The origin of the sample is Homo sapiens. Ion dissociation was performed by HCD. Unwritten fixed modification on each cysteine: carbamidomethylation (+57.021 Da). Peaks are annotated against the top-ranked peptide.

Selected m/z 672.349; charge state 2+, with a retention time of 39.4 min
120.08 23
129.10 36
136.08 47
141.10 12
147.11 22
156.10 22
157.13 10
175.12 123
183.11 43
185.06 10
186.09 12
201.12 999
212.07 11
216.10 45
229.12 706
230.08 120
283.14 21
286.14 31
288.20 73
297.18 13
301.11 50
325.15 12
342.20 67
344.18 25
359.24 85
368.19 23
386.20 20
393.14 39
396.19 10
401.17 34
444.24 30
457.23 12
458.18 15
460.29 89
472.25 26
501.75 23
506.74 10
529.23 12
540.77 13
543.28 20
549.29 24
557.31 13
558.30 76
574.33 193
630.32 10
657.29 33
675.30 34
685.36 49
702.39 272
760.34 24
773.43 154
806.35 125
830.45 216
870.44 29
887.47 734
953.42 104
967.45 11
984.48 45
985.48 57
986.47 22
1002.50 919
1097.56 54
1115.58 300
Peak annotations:
- y1, 175.12
- y2, 288.20
- y3, 359.24
- y4, 460.29
- y5, 574.33
- y6, 702.39
- y7, 773.43
- y8, 830.45
- y9, 887.47
- y9 2+, 444.24
- y10, 1002.50
- y10 2+, 501.75
- y11, 1115.58
- y11 2+, 558.30
- b2, 229.12
- b3, 342.20
- b4, 457.23
- y5-NH3, 557.31
- y6-NH3, 685.36
- y9-NH3, 870.44
- y10-H2O, 984.48
- y11-H2O 2+, 549.29
- b10-H2O, 967.45
- a2, 201.12
- int GGA, 186.09
- int NT, 216.10
- int DGG, 230.08
- int LDG, 286.14
- int DGGA, 301.11
Plausible peptides:
#1 N(deam)ILDGGAQNTALR, 0.99
PTMs: deamidation on N1; Chemical formula: C55H94N18O21; Share of listed intensity explained: 85%; Bonds covered: 11 of 12; Source protein: Peroxisomal acyl-coenzyme A oxidase 2 (ACOX2, Q99424); Precursor neutral mass: 1342.683 Da; Order taken from the database: N1-I2